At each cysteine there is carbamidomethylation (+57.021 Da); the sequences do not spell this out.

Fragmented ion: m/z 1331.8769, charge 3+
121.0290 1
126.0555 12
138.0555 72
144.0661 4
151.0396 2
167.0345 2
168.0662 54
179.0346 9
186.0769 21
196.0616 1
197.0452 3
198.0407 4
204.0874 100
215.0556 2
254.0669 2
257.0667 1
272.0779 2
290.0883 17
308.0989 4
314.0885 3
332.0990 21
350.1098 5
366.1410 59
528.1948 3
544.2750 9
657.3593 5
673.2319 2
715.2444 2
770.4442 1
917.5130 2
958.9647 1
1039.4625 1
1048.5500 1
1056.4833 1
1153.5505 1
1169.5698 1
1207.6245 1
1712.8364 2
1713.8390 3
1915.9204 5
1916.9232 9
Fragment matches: 138.06 HexNAc fragment oxonium | 144.07 HexNAc fragment oxonium | 168.07 HexNAc-2H2O oxonium | 186.08 HexNAc-H2O oxonium | 204.09 HexNAc oxonium | 366.14 HexHexNAc oxonium | 528.19 Hex2HexNAc oxonium | 544.28 y5 | 657.36 y6 | 770.44 y7 | 917.51 y8 | 1039.46 b10-NH3 | 1048.55 y9 | 1056.48 b10 | 1169.57 b11 | 1712.84 Y0 | 1713.84 Y0 M+1 | 1915.92 Y1 | 1916.92 Y1 M+1
Candidate sequences:
#1 YTGNASAMFILPDQGK with an N-glycan of about 2279 Da, composition not settled, taking the precursor as the M+2 isotope peak: good
Neutral mass: 3992.609 Da

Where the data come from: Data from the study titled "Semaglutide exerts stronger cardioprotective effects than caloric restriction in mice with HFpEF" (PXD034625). This one is from Mus musculus. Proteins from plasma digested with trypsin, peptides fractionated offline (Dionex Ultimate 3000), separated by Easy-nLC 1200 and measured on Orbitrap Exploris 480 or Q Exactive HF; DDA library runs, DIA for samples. Experimental condition: material: blood plasma. Proteins were cut into peptides with trypsin. Peptide fragmentation: HCD.